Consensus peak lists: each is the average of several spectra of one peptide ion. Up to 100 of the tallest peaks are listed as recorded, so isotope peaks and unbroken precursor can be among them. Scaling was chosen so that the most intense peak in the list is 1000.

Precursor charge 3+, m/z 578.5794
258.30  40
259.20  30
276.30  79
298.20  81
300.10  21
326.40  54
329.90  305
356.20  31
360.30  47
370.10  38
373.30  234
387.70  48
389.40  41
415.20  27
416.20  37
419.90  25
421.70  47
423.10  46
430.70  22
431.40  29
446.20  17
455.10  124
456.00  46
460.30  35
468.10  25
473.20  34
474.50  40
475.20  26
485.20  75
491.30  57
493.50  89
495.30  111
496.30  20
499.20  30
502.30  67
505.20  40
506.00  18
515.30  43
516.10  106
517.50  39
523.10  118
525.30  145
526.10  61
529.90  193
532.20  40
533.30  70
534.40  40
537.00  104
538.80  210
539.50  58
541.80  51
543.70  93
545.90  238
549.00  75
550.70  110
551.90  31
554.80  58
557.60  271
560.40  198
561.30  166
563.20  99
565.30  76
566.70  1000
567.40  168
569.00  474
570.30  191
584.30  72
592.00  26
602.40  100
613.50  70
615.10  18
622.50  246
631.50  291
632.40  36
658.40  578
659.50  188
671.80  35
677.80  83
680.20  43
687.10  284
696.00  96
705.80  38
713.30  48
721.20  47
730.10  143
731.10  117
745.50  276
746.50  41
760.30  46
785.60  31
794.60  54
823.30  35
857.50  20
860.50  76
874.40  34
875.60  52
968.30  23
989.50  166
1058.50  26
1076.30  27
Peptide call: EDVEEEEESPDAVEK - confident, 99%
PTMs: none; Elemental formula: C70H108N16O35; Theoretical neutral mass: 1732.7163 Da; Matched intensity: 44%; Bonds covered: 8 of 14; Order not fixed by the main ion series: E1-V3, P10-D11, A12-V13, E14-K15
Identified fragments: {"276.30": "y2", "329.90": "y6(2+)", "373.30": "y7(2+)", "446.20": "y4", "473.20": "b4", "493.50": "y9-18(2+)", "495.30": "b8(2+)", "529.90": "b9-18(2+)", "538.80": "b9(2+)", "566.70": "y10(2+)", "602.40": "b5", "622.50": "y11-18(2+)", "631.50": "y11(2+)", "658.40": "y6", "659.50": "y6 M+1", "696.00": "y12(2+)", "730.10": "b13(2+)", "745.50": "y7 or y13(2+)", "860.50": "b7", "874.40": "y8", "989.50": "b8", "1076.30": "b9"}

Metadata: Species sampled: Schizosaccharomyces pombe. The method of fragmentation was CID. Low-resolution MS/MS; allow 0.5 m/z on fragment masses.